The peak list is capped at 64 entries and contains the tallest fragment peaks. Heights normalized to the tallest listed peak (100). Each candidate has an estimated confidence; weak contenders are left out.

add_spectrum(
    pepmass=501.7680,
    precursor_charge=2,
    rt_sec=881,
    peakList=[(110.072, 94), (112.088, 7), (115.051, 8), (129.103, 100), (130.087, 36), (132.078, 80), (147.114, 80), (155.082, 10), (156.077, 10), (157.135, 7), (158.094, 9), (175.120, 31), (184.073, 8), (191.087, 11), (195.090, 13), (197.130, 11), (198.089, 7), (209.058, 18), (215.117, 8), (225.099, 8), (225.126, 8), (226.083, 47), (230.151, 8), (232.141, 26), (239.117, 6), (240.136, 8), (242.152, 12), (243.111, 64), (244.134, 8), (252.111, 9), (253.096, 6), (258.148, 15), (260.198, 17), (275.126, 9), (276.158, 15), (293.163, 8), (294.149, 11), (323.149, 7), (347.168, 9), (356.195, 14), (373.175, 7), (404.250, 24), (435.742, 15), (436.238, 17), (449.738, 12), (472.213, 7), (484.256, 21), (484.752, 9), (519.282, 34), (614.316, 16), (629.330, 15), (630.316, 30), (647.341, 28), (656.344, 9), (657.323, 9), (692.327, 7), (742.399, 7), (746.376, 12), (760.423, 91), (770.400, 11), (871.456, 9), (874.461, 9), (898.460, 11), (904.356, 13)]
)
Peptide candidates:
- NQLQDKEK, probability 99%
Modifications: none
Intensity explained: 54%
Residues the ladder does not order: N1-Q2
Peak identities:
129.103: y1-18
130.087: y1-17
147.114: y1
215.117: a2
225.099: b2-18
226.083: b2-17
242.152: QL internal
243.111: b2
258.148: y2-18
276.158: y2
356.195: b3
373.175: DKE internal
404.250: y3
435.742: y7-18^2
436.238: y7-17^2
484.256: b4
519.282: y4
629.330: y5-18
630.316: y5-17
647.341: y5
760.423: y6
871.456: y7-17

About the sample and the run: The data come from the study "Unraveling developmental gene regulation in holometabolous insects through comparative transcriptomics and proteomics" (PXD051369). The sample comes from Bombyx mori. Recorded for this sample: material: whole animal; time: egg, freshly laid (white); stage: egg. Peptides were produced with trypsin as the protease. Instrument: Orbitrap Exploris 480, HCD.